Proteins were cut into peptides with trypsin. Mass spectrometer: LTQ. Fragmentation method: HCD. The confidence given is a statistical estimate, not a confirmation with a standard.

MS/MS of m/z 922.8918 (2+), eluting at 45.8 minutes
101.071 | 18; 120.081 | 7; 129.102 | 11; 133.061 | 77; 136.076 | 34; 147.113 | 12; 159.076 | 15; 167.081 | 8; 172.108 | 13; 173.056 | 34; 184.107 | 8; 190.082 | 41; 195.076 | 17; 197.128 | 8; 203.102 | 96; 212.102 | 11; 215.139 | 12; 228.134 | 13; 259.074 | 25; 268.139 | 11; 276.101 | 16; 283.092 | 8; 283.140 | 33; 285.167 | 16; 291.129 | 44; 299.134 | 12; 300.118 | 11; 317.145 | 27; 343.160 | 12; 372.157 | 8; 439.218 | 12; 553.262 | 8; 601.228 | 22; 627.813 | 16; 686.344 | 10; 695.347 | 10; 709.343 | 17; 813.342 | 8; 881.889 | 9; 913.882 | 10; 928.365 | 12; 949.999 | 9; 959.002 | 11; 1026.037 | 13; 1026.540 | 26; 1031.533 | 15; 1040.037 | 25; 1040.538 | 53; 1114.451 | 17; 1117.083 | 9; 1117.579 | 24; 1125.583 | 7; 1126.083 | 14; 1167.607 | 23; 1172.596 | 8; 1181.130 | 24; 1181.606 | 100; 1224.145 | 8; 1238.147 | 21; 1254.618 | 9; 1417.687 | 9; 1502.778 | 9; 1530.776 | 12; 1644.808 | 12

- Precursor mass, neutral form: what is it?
  Neutral mass: 1843.769 Da; formula: (m/z − 1.00728) × 2.

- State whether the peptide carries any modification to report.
  Yes, it bears oxidation on M2.

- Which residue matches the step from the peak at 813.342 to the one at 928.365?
  Gap 115.023: aspartate (D), residue mass 115.027.

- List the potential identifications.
  1. QM(+15.99)INDLWDEMNYEK (confidence 0.99)

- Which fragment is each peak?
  [(101.071, "a1"), (129.102, "y1-H2O"), (136.076, "imm. Y"), (147.113, "y1"), (212.102, "b2-CH4SO"), (259.074, "b2-NH3"), (276.101, "b2"), (372.157, "b3-NH3"), (439.218, "y3"), (553.262, "y4"), (601.228, "b5-NH3"), (813.342, "y6"), (913.882, "parent-H2O^2"), (928.365, "y7"), (1114.451, "y8")]

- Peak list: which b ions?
  b2.

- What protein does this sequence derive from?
  Tricyclene synthase, chloroplastic (TPS10, Q9ZUH4), residues 522 to 535; the same sequence is also encoded elsewhere (other genes: 5).

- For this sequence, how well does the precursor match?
  The theoretical value, m/z 922.8951, yields a relative error of -3.6 ppm.